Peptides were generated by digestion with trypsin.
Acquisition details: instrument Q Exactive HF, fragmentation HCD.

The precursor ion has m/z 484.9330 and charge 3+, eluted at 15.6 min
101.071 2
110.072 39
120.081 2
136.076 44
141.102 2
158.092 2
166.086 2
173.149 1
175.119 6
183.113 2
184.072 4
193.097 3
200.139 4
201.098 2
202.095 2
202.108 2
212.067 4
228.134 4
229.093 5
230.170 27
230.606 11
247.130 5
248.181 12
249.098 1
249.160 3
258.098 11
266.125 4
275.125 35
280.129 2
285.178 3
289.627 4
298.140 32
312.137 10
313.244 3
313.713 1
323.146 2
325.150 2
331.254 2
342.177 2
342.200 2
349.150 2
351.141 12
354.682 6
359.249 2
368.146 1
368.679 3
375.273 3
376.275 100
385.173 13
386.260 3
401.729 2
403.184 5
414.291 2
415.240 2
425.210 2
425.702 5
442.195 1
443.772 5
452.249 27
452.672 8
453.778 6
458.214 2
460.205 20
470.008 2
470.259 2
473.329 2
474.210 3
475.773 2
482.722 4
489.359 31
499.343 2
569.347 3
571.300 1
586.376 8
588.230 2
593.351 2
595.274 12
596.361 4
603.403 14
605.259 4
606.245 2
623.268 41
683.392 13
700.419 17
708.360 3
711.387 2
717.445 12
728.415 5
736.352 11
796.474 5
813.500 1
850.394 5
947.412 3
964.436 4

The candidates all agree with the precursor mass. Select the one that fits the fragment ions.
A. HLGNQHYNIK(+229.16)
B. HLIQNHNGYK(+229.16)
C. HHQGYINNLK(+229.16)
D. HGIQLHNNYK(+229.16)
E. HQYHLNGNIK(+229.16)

Candidate C: HHQGYINNLK(+229.16). The b and y ion matches total 7 for A, 2 for B, 17 for C, 1 for D and 8 for E.

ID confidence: firm, 99%
Marked peaks: 376.275 (y1), 136.076 (imm. Y), 623.268 (b5), 110.072 (imm. H), 275.125 (b2), 489.359 (y2), 230.170 (intact tag), 460.205 (b4), 700.419 (y4-NH3), 603.403 (y3), 385.173 (b3-H2O), 717.445 (y4), 595.274 (a5), 736.352 (b6), 230.606 (b4^2), 312.137 (b5^2), 586.376 (y3-NH3), 425.702 (b7^2), 850.394 (b7), 229.093 (int NN), 403.184 (b3), 247.130 (a2), 200.139 (int IN-CO), 228.134 (int IN), 266.125 (int HQ), 964.436 (b8), 482.722 (b8^2), 605.259 (b5-H2O), 708.360 (a6), 947.412 (b8-NH3), 474.210 (b8-NH3^2), 368.679 (b6^2), 323.146 (int HQG), 349.150 (int QGY), 202.095 (b3^2), 342.177 (int INN), 606.245 (b5-NH3), 359.249 (y1-NH3), 101.071 (imm. Q), 201.098 (int NN-CO), 813.500 (y5-NH3), 442.195 (b4-H2O)